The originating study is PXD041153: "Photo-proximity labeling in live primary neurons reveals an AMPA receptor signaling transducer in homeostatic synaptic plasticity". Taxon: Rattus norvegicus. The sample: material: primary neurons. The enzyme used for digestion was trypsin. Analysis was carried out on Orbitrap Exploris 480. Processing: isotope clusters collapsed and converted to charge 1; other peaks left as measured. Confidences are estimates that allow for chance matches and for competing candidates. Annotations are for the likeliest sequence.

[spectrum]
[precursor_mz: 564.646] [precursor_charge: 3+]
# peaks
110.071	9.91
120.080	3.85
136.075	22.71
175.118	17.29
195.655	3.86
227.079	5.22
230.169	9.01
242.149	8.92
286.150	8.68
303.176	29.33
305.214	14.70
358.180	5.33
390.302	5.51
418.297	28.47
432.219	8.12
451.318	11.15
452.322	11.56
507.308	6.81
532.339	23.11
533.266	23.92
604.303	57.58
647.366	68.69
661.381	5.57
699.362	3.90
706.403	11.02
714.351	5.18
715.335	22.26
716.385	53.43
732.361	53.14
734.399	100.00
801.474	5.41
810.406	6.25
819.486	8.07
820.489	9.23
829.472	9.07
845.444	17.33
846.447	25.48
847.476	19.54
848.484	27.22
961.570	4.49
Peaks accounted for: 734.40 b(4) | 647.37 b(3) | 604.30 y(5) | 716.39 b(4)-H2O | 732.36 y(6) | 303.18 y(2) | 418.30 b(1) | 533.27 y(4) | 532.34 b(2) | 715.34 y(6)-NH3 | 847.48 b(5) | 845.44 y(7) | 175.12 y(1) | 305.21 cleaved tag | 706.40 a(4) | 829.47 b(5)-H2O | 242.15 int LQ | 286.15 y(2)-NH3 | 432.22 y(3) | 819.49 a(5) | 390.30 a(1) | 714.35 y(6)-H2O
Assignment: (tmtpro)-LNDSILQATEQR
Chance of being right: 99%
Share of listed intensity explained: 77%
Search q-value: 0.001
From protein: Desmoplakin (Dsp, F1LMV6)
Position in protein: 1263-1274
Species: Rattus norvegicus
Neutral mass: 1690.916 Da
Order not shown by the fragments: none